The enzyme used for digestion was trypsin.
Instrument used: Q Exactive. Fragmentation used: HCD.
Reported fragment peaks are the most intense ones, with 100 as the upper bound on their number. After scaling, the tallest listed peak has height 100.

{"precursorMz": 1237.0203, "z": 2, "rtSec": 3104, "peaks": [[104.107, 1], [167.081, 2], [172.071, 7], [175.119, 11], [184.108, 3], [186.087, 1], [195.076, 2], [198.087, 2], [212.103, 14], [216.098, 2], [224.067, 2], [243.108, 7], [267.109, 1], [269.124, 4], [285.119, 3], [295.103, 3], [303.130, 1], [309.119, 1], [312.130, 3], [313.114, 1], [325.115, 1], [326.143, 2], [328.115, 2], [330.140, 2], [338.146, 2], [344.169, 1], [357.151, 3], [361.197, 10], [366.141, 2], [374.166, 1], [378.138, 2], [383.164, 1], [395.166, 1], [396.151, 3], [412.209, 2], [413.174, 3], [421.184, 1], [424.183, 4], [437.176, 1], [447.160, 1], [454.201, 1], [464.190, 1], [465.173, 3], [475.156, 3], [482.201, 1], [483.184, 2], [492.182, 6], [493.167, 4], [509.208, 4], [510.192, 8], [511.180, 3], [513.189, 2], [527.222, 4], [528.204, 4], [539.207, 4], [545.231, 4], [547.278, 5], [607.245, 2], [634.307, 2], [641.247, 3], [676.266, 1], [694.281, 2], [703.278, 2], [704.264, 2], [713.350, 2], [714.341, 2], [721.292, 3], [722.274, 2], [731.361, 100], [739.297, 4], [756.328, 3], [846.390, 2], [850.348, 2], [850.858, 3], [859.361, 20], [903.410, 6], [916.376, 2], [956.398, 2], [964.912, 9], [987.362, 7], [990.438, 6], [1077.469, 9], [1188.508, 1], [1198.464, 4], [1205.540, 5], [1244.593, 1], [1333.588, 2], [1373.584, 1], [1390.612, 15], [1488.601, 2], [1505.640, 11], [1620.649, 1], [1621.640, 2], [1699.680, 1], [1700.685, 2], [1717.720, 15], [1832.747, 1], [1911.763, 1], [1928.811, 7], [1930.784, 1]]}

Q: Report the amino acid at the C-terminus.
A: Arginine, symbol R.

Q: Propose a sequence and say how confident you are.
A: GNASTNPNPDN[Deamidated]GQQSSGDPSWWR (0.99)

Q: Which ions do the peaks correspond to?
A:
- b_2, 172.071
- y_1, 175.119
- int NP-CO, 184.108
- int NA, 186.087
- int TN-H2O, 198.087
- int NP, 212.103
- int TN, 216.098
- b_3, 243.108
- int STN-H2O, 285.119
- int STN, 303.130
- b_4-H2O, 312.130
- b_4-NH3, 313.114
- int NPN, 326.143
- int PDN[Deamidated], 328.115
- b_4, 330.140
- y_2-NH3, 344.169
- y_2, 361.197
- int NAST, 374.166
- b_5-H2O, 413.174
- int PNPD, 424.183
- int PDN[Deamidated]GQ, 513.189
- b_6-H2O, 527.222
- b_6-NH3, 528.204
- int PNPDN[Deamidated], 539.207
- b_6, 545.231
- y_3, 547.278
- y_4, 634.307
- int PDN[Deamidated]GQQ, 641.247
- y_5-H2O, 713.350
- y_5-NH3, 714.341
- y_5, 731.361
- b_8-NH3, 739.297
- b_8, 756.328
- y_6, 846.390
- y_15^2, 859.361
- y_7, 903.410
- y_16^2, 916.376
- y_17-NH3^2, 956.398
- y_17^2, 964.912
- y_8, 990.438
- y_9, 1077.469
- y_10-NH3, 1188.508
- y_10, 1205.540
- y_11, 1333.588
- y_12-NH3, 1373.584
- y_12, 1390.612
- y_13-NH3, 1488.601
- y_13, 1505.640
- y_15-NH3, 1700.685
- y_15, 1717.720
- y_17, 1928.811

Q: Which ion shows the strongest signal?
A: Assignment for m/z 731.361: y_5, i.e. the last 5 residues (PSWWR), charge 1+.

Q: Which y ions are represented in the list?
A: y1, y2, y3, y4, y5, y6, y7, y8, y9, y10, y11, y12, y13, y15, y16 and y17.

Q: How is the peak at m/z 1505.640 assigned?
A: Identity of m/z 1505.640: y_13 - the last 13 residues (NGQQSSGDPSWWR), charge 1+.

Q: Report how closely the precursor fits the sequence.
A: The calculated m/z comes out at 1237.0236, for an error of -2.7 ppm.